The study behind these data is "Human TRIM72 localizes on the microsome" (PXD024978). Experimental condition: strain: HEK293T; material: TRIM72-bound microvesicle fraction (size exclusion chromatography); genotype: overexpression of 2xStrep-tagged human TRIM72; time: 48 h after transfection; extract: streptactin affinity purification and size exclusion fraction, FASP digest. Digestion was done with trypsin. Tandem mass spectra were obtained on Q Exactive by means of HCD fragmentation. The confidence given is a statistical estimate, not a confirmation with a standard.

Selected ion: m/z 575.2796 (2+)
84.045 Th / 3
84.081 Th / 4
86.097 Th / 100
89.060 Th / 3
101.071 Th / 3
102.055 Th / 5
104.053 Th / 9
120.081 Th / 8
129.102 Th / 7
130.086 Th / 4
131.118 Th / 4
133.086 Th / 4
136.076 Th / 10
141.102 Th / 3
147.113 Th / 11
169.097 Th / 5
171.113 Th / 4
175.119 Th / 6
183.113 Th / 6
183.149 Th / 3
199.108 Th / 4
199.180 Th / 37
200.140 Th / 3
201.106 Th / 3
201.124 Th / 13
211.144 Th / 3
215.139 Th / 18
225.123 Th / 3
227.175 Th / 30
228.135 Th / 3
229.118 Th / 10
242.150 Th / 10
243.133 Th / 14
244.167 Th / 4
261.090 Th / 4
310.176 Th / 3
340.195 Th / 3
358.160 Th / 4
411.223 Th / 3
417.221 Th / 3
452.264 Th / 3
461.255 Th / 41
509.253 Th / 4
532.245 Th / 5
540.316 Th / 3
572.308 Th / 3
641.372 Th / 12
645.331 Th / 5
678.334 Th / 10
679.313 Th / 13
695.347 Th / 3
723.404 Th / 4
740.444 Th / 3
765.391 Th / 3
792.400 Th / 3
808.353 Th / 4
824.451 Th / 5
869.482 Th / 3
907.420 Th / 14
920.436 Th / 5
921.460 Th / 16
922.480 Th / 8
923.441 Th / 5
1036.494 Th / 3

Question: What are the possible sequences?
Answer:
1) LEDFLDNQR | high, 99%

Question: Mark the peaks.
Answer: 84.045 -> imm. E-H2O, 86.097 -> imm. L/I, 101.071 -> imm. Q, 102.055 -> imm. E, 120.081 -> imm. F, 175.119 -> y1, 215.139 -> a2, 225.123 -> b2-H2O, 243.133 -> b2, 358.160 -> b3, 417.221 -> y3, 532.245 -> y4, 645.331 -> y5, 792.400 -> y6, 907.420 -> y7

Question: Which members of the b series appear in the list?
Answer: b2 and b3.